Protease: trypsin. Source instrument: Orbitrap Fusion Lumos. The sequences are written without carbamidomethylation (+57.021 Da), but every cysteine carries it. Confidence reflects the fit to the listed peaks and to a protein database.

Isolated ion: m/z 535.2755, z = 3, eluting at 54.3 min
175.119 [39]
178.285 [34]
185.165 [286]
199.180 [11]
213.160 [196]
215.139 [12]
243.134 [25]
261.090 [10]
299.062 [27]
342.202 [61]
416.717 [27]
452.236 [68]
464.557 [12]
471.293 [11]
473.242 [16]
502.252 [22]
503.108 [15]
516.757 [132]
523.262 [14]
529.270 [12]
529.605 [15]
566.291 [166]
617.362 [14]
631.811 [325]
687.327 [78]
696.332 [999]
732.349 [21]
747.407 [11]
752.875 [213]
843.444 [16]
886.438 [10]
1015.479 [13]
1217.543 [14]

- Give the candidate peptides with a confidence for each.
  1) VLEMVEAGSELRDR - near certain, 99%

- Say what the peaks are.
  y1+ 175.119
a2+ 185.165
b2+ 213.160
internal LE-CO 215.139
internal LE 243.134
internal EM 261.090
b3+ 342.202
y7++ 416.717
y8++ 452.236
y12+++ 464.557
b4+ 473.242
y13+++ 502.252
y9++ 516.757
parent-H2O+++ 529.270
parent-H2O+++ iso1 529.605
y10++ 566.291
y11++ 631.811
y12-H2O++ 687.327
y12++ 696.332
y13++ 752.875
y8-NH3+ 886.438
y9-NH3+ 1015.479